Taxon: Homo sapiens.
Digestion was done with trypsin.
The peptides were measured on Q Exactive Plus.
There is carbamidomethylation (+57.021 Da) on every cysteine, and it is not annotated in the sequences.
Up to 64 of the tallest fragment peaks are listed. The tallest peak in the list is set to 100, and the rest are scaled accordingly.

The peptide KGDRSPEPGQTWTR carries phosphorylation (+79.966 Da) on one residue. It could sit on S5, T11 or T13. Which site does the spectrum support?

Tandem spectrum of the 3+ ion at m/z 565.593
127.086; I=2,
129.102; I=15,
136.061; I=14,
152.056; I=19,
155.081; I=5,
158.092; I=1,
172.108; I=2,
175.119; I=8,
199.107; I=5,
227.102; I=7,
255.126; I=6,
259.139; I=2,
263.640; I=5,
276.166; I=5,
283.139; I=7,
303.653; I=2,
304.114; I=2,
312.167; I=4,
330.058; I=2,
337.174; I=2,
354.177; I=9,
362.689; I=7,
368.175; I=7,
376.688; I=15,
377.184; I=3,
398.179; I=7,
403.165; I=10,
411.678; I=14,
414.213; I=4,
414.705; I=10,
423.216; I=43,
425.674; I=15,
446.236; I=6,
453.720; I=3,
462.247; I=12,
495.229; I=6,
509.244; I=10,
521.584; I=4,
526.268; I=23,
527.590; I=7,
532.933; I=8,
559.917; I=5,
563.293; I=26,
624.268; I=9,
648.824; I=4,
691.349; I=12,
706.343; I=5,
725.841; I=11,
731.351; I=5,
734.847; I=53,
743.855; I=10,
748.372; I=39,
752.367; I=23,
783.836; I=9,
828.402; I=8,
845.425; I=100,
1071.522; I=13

The modification is placed on S5, which gives KGDRS[+79.9663]PEPGQTWTR. Compatible with y7^2+ at 423.216, y6 at 748.372 and y7 at 845.425: S5. Not compatible: T11. The ion evidence from y7^2+ at 423.216, y6 at 748.372 and y7 at 845.425 matches a modified S5 and not a modification on T13.

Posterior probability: 0.99
Ions assigned:
PG-CO internal 127.086
PG internal 155.081
y1-NH3 158.092
y1 175.119
PE-CO internal 199.107
PE internal 227.102
y2-NH3 259.139
b5-H3PO4^2+ 263.640
y2 276.166
b3-H2O 283.139
b5-NH3^2+ 304.114
b6-H3PO4^2+ 312.167
y5-H2O^2+ 337.174
b7-H3PO4^2+ 376.688
y7-H2O^2+ 414.213
y7-NH3^2+ 414.705
y7^2+ 423.216
b7^2+ 425.674
b9-H3PO4^2+ 453.720
y3 462.247
b5-H3PO4 526.268
precursor-H3PO4^3+ 532.933
precursor-NH3^3+ 559.917
y4 563.293
y11-H3PO4^2+ 648.824
y5 691.349
y12-H3PO4^2+ 706.343
y6-NH3 731.351
y13-H3PO4^2+ 734.847
y6 748.372
b7-H3PO4 752.367
y13^2+ 783.836
y7-NH3 828.402
y7 845.425
y9 1071.522